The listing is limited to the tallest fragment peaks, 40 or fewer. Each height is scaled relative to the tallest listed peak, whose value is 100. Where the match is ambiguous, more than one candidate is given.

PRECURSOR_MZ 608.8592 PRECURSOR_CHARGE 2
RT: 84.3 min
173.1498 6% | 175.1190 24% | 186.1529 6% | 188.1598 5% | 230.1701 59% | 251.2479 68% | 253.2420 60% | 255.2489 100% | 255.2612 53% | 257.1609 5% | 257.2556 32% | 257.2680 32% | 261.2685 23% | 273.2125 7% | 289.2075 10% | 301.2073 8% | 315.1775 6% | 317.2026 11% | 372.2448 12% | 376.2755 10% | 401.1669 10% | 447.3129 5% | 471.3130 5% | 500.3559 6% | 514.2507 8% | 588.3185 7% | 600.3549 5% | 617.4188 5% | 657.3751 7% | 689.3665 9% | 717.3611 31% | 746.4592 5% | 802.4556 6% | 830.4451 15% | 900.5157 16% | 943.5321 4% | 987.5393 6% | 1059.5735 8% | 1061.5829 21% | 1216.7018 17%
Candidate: [+229.1629]-SPSSELLVR
Chance of being right: 99%
Modifications: a TMT 6/10/11-plex tag on the N-terminus
Molecular formula: C50[13C]4H94N13[15N]O17
Backbone bonds with an ion: 6 of 8
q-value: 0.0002
What each peak is:
y1: 175.1190
intact tag: 230.1701
y2-NH3: 257.1609
a1: 289.2075
b1: 317.2026
y4: 500.3559
b4: 588.3185
a5: 689.3665
b5: 717.3611
a6: 802.4556
b6: 830.4451
y8: 900.5157
b7: 943.5321
Probably mixed in: [+229.1629]-AAVEGLAK[+229.1629] (2+), giving b2 372.2448, y1 376.2755, y2 447.3129, b3 471.3130, b4 600.3549, y4 617.4188, b5 657.3751, y5 746.4592

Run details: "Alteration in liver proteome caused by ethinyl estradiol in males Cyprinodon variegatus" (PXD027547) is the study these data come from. The analysed material came from Cyprinodon variegatus. Sample conditions: run type: fraction series; material: liver; sex: male; TMT mix: 5 ethinyl estradiol 100 ng/L pools and 5 solvent control (DMSO) pools; time: 7 days exposure. The protease used was trypsin. Spectrometer: LTQ Orbitrap Elite.